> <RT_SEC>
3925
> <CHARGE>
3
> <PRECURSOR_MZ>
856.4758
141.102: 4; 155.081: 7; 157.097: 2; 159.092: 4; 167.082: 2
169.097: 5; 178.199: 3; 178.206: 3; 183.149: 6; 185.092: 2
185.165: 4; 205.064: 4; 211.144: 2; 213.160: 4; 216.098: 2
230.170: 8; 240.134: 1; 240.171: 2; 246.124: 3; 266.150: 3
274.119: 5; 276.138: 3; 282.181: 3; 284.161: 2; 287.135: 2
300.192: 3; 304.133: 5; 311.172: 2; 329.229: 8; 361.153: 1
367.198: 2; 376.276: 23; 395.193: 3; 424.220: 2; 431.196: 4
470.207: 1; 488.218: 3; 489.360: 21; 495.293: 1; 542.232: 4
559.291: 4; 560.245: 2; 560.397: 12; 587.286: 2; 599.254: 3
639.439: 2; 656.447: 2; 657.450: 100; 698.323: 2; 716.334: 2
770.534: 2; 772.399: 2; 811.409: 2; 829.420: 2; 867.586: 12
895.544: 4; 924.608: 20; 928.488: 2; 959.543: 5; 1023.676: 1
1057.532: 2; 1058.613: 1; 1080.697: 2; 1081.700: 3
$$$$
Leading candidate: IVSWSQAGVEPSVM[Oxidation]GVGPIPAIK[TMT6plex]
Assignment confidence: 0.95
Modified residues: oxidation on M14 and a TMT 6/10/11-plex tag on K23; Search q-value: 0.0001; Observed mass: 2566.406 Da
Fragment annotation: 141.10 -> int PA-CO, 155.08 -> int GP, 157.10 -> int GV, 159.09 -> imm W, 167.08 -> int PS-H2O, 169.10 -> int PA, 183.15 -> int PI-CO, 185.09 -> int PS, 185.17 -> a2+, 205.06 -> int M[Oxidation]G, 211.14 -> int PI, 213.16 -> b2+, 216.10 -> int SQ, 230.17 -> cleaved tag, 246.12 -> int SW-CO, 266.15 -> int PSV-H2O, 274.12 -> int SW, 282.18 -> b3-H2O+, 284.16 -> int PSV, 287.14 -> int SQA, 300.19 -> b3+, 304.13 -> int VM[Oxidation]G, 311.17 -> int GVGP, 329.23 -> y4++, 361.15 -> int SWS, 376.28 -> y1+, 431.20 -> int PSVM[Oxidation], 488.22 -> int PSVM[Oxidation]G, 489.36 -> y2+, 560.40 -> y3+, 587.29 -> int PSVM[Oxidation]GV, 639.44 -> y4-H2O+, 657.45 -> y4+, 770.53 -> y5+, 772.40 -> b7+, 811.41 -> b8-H2O+, 829.42 -> b8+, 867.59 -> y6+, 924.61 -> y7+, 928.49 -> b9+, 1023.68 -> y8+, 1057.53 -> b10+, 1080.70 -> y9+, 1081.70 -> y9+ iso1

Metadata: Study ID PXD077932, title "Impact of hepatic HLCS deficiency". Sampled organism(s): Mus musculus. Digested with trypsin. Measured on Orbitrap Fusion Lumos (HCD).